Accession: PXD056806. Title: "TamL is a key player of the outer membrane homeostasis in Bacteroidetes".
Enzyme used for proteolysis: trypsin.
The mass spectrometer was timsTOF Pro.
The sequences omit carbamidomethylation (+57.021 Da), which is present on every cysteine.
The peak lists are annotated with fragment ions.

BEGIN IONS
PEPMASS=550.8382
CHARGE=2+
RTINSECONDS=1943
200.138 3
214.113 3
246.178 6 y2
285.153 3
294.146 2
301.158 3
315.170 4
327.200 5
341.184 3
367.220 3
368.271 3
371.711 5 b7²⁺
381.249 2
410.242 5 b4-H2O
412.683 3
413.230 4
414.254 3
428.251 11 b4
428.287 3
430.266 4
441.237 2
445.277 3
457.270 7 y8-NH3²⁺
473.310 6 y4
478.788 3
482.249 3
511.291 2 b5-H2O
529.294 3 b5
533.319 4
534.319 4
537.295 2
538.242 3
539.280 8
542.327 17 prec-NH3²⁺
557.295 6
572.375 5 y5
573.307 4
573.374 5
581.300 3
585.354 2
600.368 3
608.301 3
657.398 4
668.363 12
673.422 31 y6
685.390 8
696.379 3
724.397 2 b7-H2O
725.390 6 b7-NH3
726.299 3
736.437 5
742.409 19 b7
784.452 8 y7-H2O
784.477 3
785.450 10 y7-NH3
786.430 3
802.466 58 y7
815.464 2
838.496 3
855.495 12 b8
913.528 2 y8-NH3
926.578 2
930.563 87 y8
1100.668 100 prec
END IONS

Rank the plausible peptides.
GIKETVNLVK
P(correct): 0.99
Runners-up: none close

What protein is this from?
TonB-linked outer membrane protein, SusC/RagA family (SAMN05444388_11739, A0A1M5VFT2), residues 614 to 623.

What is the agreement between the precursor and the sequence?
Error +1.6 ppm vs. calculated m/z 550.8373.

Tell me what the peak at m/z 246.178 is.
The ion observed at m/z 246.178 is y2. It represents the last 2 residues (VK), charge 1+.

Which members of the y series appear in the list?
y2, y4, y5, y6, y7 and y8.